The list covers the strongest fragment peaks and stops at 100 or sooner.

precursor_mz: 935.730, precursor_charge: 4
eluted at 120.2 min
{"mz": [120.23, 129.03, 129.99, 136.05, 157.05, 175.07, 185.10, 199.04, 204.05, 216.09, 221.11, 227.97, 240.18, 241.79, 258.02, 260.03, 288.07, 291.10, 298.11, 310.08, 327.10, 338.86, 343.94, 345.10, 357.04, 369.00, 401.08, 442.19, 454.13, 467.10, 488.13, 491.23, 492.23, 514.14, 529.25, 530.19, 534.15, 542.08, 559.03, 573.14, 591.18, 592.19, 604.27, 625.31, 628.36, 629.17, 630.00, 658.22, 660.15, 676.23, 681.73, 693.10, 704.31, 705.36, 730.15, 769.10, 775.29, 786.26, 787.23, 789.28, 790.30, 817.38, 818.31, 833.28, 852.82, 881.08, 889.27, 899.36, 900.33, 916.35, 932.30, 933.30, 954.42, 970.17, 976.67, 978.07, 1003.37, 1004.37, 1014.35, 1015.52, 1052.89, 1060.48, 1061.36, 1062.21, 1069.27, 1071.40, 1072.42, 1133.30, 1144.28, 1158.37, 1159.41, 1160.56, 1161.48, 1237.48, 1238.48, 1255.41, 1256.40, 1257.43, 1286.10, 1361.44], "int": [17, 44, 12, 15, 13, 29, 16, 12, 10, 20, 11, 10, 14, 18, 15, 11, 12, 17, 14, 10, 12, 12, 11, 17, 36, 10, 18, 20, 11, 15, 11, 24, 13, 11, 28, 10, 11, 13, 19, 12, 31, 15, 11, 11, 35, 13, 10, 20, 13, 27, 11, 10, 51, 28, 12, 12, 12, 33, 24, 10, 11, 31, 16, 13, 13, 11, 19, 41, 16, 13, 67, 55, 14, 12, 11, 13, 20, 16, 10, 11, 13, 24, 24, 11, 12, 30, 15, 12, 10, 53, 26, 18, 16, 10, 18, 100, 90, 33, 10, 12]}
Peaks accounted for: y11+ = 1255.41 | y11+ isotope = 1256.40 | b8+ = 932.30 | y10+ = 1158.37 | b6+ = 704.31 | a1+ = 129.03 | y7+ = 899.36 | y11++ = 628.36 | y6+ = 786.26 | b7+ = 817.38 | b5+ = 591.18 | y9+ = 1071.40 | y1+ = 175.07 | b6+ isotope = 705.36 | y4+ = 529.25 | y10+ isotope = 1159.41 | b10+ = 1060.48 | b9+ = 1003.37 | y5+ = 658.22 | y11-NH3+ = 1238.48 | y3+ or b3-H2O+ = 401.08 | y7+ isotope = 900.33 | b9+ isotope = 1004.37 | b7+ isotope = 818.31 | y9+ isotope = 1072.42 | imm. Y = 136.05 | b5+ isotope = 592.19 | b5-H2O+ = 573.14 | y2+ = 288.07 | y11-H2O+ = 1237.48 | y8+ = 1014.35 | y4+ isotope = 530.19
Call: RVYATILN[Deamidated]AGTNTDGFKEQGVTFPSGDIQEQLIR (85%)
Modified residues: deamidation on N8
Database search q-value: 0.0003
Protein: Fatty acid synthase (FASN, P49327)
Residues: 241-274
Precursor neutral mass: 3738.891 Da
Stretches of unproven order: R1-T5, T11-F23, Q31-L32

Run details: The biological source of the sample is Homo sapiens. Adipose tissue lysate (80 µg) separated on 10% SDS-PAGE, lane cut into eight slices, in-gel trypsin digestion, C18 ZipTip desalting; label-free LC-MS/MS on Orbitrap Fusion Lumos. Sample conditions: run type: fraction series; material: subcutaneous adipose tissue; fraction: gel slice 1. enzyme=trypsin. Acquisition instrument: Orbitrap Fusion Lumos. The fragment scans are low resolution (about ±0.5 m/z).